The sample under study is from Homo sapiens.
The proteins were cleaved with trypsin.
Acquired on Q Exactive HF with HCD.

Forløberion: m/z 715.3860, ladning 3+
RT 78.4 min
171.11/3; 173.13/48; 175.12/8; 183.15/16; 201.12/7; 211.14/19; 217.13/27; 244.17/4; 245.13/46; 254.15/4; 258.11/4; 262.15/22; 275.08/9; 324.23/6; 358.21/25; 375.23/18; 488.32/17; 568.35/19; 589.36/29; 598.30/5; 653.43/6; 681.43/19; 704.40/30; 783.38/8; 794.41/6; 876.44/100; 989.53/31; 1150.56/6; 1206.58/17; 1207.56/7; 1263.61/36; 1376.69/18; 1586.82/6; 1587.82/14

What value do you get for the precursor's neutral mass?
Subtract 1.00728 from the m/z and multiply the result by 3: 2143.136 Da.

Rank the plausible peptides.
TVPFLPLLGGC[Carbamidomethyl]ID[Carbamidomethyl]DTILSR
Match probability: 90%

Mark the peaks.
int(LG) at 171.11; a2 at 173.13; y1 at 175.12; int(LP-CO) at 183.15; b2 at 201.12; int(LP) at 211.14; y2-NH3 at 245.13; y2 at 262.15; int(GGC[Carbamidomethyl]) at 275.08; int(LPL) at 324.23; y3-NH3 at 358.21; y3 at 375.23; y4 at 488.32; int(PFLPL) at 568.35; y5 at 589.36; int(PFLPLL) at 681.43; y6 at 704.40; y7 at 876.44; y8 at 989.53; y10 at 1206.58; y11 at 1263.61; y12 at 1376.69; y14 at 1586.82